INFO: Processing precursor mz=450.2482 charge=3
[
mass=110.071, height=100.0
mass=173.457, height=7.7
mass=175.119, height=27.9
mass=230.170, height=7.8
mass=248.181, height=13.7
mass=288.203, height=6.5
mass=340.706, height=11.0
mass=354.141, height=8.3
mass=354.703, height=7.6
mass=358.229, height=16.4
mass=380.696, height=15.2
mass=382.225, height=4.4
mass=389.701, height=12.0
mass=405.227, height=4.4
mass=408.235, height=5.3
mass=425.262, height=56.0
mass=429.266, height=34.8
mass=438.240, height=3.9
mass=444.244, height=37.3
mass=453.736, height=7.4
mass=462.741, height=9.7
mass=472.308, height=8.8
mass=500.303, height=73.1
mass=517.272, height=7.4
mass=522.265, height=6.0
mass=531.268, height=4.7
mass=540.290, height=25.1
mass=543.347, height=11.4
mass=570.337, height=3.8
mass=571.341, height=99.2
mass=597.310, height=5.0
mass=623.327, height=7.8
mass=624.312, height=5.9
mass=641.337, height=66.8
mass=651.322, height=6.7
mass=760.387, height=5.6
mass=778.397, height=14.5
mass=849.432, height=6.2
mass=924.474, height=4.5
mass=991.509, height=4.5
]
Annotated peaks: 175.12 = y1; 288.20 = y2; 425.26 = y3; 540.29 = y4; 641.34 = y5; 778.40 = y6; 389.70 = y6++; 849.43 = y7; 991.51 = y9; 358.23 = b1; 429.27 = b2; 500.30 = b3; 571.34 = b4; 354.70 = b5++; 405.23 = b6++; 924.47 = b7; 462.74 = b7++; 531.27 = b8++; 408.24 = y3-NH3; 623.33 = y5-H2O; 624.31 = y5-NH3; 760.39 = y6-H2O; 380.70 = y6-H2O++; 453.74 = b7-H2O++; 522.27 = b8-H2O++; 472.31 = a3; 543.35 = a4; 444.24 = p-H2O+++; 354.14 = int. HTD; 110.07 = imm(H); 230.17 = intact tag
First choice: (+229.16)-QAAAHTDHLR
Reliability: high
Formula: C54[13C]4H94N19[15N]O17
Calculated monoisotopic mass: 1347.7210 Da
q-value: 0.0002
From protein: MICOS complex subunit MIC60 (IMMT, Q16891)
Location: 486-495

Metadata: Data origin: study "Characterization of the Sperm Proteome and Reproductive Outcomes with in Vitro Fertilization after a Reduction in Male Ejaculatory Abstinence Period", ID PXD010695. Biological source: Homo sapiens. Conditions of this sample: material: sperm from semen; clinical group: normal. The peptides result from digestion with trypsin. MS/MS on Orbitrap Fusion, fragmentation by HCD.